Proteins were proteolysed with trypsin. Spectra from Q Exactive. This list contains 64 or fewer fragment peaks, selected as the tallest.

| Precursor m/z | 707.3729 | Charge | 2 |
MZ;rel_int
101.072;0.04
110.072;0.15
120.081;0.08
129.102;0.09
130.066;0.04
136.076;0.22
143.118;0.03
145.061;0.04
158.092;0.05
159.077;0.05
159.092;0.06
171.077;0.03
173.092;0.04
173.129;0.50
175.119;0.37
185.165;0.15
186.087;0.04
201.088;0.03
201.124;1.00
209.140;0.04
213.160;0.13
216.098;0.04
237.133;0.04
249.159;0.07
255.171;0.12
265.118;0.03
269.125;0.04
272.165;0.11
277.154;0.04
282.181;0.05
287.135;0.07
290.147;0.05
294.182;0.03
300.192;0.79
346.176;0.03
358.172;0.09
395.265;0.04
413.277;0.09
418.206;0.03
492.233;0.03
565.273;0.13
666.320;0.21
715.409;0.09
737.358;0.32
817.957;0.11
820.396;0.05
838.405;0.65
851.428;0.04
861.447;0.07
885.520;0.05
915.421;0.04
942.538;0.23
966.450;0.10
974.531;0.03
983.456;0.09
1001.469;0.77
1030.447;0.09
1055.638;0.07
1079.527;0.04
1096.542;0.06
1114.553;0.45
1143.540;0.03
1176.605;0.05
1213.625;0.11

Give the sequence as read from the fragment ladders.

Precursor neutral mass is 1412.731 Da (m/z 707.3729, charge state 2+).

The y-ion series, read from the C-terminus, with a start of 19.018 (water plus a proton):
y1 175.119: +156.101 = R
y2 290.147: +115.028 = D
y3 418.206: +128.059 = Q
y4 565.273: +147.067 = F
y5 666.320: +101.047 = T
y6 737.358: +71.038 = A
y7 838.405: +101.047 = T
y8 1001.469: +163.064 = Y
y9 1114.553: +113.084 = L/I
y10 1213.625: +99.072 = V
Remaining mass between the last y ion and MH+: 200.11 = possibly L/I + S, or T + V (order not shown)

b series, read from the N-terminus, starting from a proton (1.007):
b2 201.124: +200.117 = possibly L/I + S, or T + V (order not shown)
b3 300.192: +99.068 = V
b4 413.277: +113.085 = L/I

From these steps alone: [200.117 Da]VLYTATFQDR. Each L may be isoleucine.

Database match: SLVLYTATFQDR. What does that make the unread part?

The gap of 200.117 is SL, calculated 200.116.
The peptide's calculated mass is 1412.730 Da.

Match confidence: 0.99
Marked peaks: 175.119 = y1; 290.147 = y2; 418.206 = y3; 565.273 = y4; 666.320 = y5; 737.358 = y6; 838.405 = y7; 1001.469 = y8; 1114.553 = y9; 1213.625 = y10; 201.124 = b2; 300.192 = b3; 413.277 = b4; 158.092 = y1-NH3; 820.396 = y7-H2O; 983.456 = y8-H2O; 492.233 = y8-H2O^2+; 1096.542 = y9-H2O; 282.181 = b3-H2O; 395.265 = b4-H2O; 173.129 = a2; 185.165 = int. LV-CO; 213.160 = int. LV; 249.159 = int. LY-CO; 265.118 = int. YT; 277.154 = int. LY; 101.072 = imm(Q); 120.081 = imm(F); 136.076 = imm(Y)
Another precursor seems to contribute: ATNALGGLGLVEAAR, 2+, precursor 706.90. Ions: 173.092 = b2; 287.135 = b3; 358.172 = b4; 715.409 = y7; 885.520 = y9; 942.538 = y10